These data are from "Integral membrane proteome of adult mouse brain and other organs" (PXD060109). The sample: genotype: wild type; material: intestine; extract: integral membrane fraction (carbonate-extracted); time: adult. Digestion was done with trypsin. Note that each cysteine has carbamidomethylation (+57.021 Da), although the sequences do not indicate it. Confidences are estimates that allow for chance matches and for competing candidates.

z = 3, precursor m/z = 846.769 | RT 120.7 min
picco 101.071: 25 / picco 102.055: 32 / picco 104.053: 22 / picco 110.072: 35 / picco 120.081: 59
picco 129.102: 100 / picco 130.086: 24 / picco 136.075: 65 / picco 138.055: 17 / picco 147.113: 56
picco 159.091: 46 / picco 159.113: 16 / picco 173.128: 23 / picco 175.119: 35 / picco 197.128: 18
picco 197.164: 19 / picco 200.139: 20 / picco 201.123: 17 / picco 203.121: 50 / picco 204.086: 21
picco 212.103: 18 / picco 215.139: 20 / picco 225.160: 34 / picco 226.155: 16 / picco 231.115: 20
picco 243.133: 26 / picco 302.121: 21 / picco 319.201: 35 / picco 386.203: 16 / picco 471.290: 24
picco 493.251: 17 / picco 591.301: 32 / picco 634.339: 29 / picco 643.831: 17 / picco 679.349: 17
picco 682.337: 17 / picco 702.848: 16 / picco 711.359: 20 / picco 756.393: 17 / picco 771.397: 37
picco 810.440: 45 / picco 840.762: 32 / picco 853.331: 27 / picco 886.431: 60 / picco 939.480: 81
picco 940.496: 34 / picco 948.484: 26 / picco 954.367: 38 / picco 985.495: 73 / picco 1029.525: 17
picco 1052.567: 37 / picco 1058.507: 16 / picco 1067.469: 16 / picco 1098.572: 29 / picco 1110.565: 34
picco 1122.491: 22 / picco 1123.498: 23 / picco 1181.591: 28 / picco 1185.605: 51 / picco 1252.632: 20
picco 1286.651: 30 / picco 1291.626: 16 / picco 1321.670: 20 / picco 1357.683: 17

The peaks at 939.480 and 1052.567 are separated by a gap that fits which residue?
The separation is 113.087, consistent with leucine or isoleucine (L/I) at residue mass 113.084.

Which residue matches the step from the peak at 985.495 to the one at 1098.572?
The gap is 113.077, which matches leucine or isoleucine (L/I), residue mass 113.084.

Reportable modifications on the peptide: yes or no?
No modification to report.

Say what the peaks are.
y1 +K 147.113
y3 +TA 319.201
y6 +SLD 634.339
y7 +H 771.397
y7++ 386.203
y8 +D 886.431
y9 +V 985.495
y9++ 493.251
y10 +I 1098.572
y11 +S 1185.605
y12 +T 1286.651
y12++ 643.831
y13 +A 1357.683
y13++ 679.349
b2 +KP 226.155
b6 711.359
b7 +V 810.440
b8 +E 939.480
b9 +L 1052.567
b10 +E 1181.591
b10++ 591.301
b11 +A 1252.632
b20++ 1110.565
y1-H2O 129.102
y1-NH3 130.086
y2-H2O 200.139
y2-NH3 201.123
precursor-H2O+++ 840.762
int. PN 212.103
int. EL-CO 215.139
int. EL 243.133
int. PNEELV 682.337
Imm-E 102.055
Imm-H 110.072

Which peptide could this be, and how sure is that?
KPNEELVELEATSIVDHSLDTAK - 0.99

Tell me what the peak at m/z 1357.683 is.
At m/z 1357.683: y13, corresponding to the last 13 residues (ATSIVDHSLDTAK), charge 1+.

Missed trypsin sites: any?
It has none.

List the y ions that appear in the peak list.
y1, y3, y6, y7, y8, y9, y10, y11, y12 and y13.

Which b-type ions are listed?
b2, b6, b7, b8, b9, b10, b11 and b20.